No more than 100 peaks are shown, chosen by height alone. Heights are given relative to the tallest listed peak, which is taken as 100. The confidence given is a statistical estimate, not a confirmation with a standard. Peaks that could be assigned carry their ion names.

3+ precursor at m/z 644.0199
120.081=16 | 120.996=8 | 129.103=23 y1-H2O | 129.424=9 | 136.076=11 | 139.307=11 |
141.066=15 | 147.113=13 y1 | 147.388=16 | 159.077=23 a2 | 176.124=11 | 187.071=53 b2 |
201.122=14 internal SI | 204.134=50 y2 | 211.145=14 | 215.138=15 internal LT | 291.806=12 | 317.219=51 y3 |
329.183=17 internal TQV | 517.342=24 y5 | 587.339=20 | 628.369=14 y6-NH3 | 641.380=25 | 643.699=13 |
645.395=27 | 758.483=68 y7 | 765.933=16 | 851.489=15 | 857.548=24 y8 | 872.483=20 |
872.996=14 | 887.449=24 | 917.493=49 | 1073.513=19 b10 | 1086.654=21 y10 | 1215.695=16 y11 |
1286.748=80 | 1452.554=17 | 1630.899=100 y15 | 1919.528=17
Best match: GELTADKETQVIQSIIGK
Conf.: 99%
Not ruled out: n/a
Modified residues: none; Chemical formula: C83H144N22O30; Calculated mass: 1929.0419 Da; Backbone bonds with an ion: 10 of 17; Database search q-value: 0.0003; Source protein: LOW QUALITY PROTEIN: myosin-I heavy chain-like (LOC113506694, A0A7E5WYR6); Protein positions: 1195-1212; Species: Trichoplusia ni; Order taken from the database: G1-E2, T4-K7, T9-Q10, I12-Q13, S14-I15

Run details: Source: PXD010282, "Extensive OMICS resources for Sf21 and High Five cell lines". The study covers Spodoptera frugiperda and Trichoplusia ni. Sample conditions: strain: High Five; material: cells; extract: tryptic peptides, high pH reversed-phase prefractionated; method: MaxQuant Andromeda peak list, HCD FTMS. The proteins had been digested by trypsin. Where isotope peaks gave a fragment's charge, it was converted to its singly charged m/z.